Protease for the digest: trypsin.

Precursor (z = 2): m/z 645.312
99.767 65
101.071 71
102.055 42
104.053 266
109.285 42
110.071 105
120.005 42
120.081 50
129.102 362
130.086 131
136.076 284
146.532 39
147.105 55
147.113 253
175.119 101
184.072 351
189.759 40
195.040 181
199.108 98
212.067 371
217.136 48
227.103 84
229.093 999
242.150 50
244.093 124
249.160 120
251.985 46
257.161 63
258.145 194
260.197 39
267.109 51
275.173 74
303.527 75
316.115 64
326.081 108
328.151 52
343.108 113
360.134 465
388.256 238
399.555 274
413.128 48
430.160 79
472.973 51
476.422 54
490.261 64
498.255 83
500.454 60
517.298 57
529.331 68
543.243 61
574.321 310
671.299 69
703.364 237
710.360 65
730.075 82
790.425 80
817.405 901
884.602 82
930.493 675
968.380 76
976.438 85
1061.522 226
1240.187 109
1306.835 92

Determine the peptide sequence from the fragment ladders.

At charge 2+, a precursor m/z of 645.312 gives a neutral mass of 1288.609 Da.

y ions, from the C-terminus, starting at water plus a proton (19.018):
y1 147.113: +128.095 = K
y2 275.173: +128.060 = Q
y3 388.256: +113.083 = L/I
y4 517.298: +129.042 = E
y5 574.321: +57.023 = G
y6 703.364: +129.043 = E
y7 817.405: +114.041 = N
y8 930.493: +113.088 = L/I
y9 1061.522: +131.029 = M
How far from the last y ion to MH+? 228.09 = a gap (could be D + L/I, or E + V, or M + P, or N + N, in either order)

We read the b series from the N-terminus, starting from a proton (1.007):
b2 229.093: +228.086 = a gap (could be M + P, or N + N, in either order)
b3 360.134: +131.041 = M

So far the sequence reads <228.086>MLNEGELQK, with masses in place of the unread parts. Each L may be isoleucine.

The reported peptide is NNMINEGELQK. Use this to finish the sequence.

NN accounts for the 228.086 gap (calc. 228.086).
Whole peptide: calculated 1288.608 Da, measured 1288.609.

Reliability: 0.99
Identified fragments: 147.113 = y1, 275.173 = y2, 388.256 = y3, 517.298 = y4, 574.321 = y5, 703.364 = y6, 817.405 = y7, 930.493 = y8, 1061.522 = y9, 229.093 = b2, 360.134 = b3, 129.102 = y1-H2O, 130.086 = y1-NH3, 257.161 = y2-H2O, 258.145 = y2-NH3, 212.067 = b2-NH3, 343.108 = b3-NH3, 242.150 = internal LQ, 244.093 = internal NE, 316.115 = internal EGE, 430.160 = internal NEGE, 101.071 = immonium Q, 102.055 = immonium E, 104.053 = immonium M